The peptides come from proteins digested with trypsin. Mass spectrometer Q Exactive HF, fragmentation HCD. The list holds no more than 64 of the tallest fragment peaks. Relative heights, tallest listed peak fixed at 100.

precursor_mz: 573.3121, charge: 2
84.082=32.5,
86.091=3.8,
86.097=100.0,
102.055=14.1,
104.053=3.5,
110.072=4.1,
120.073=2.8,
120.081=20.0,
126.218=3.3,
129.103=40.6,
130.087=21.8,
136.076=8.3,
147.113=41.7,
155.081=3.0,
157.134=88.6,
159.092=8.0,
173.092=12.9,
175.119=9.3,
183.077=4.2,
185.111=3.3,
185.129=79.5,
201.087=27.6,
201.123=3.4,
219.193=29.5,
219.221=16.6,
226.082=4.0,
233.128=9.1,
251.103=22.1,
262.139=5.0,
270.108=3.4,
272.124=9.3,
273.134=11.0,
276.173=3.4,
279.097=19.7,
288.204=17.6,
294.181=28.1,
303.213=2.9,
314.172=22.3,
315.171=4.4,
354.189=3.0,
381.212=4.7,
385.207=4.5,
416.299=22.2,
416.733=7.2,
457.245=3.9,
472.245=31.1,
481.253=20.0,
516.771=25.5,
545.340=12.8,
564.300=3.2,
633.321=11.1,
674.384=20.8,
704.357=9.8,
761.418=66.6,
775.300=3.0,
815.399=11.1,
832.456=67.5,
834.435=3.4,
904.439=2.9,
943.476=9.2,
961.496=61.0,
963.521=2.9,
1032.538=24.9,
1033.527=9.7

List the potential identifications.
LAEASEELRK, 99%

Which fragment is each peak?
  86.097 imm(L/I)
  157.134 a2
  185.129 b2
  832.456 y7
  761.418 y6
  961.496 y8
  147.113 y1
  129.103 y1-H2O
  84.082 imm(K-NH3)
  472.245 b5
  201.087 AE internal
  516.771 y9 2+
  1032.538 y9
  314.172 b3
  416.299 y3
  130.087 y1-NH3
  674.384 y5
  481.253 y8 2+
  102.055 imm(E)
  173.092 AE-CO internal
  545.340 y4
  272.124 AEA internal
  943.476 y8-H2O
  416.733 y7 2+
  381.212 y6 2+
  385.207 b4
  183.077 AE-H2O internal
  303.213 y2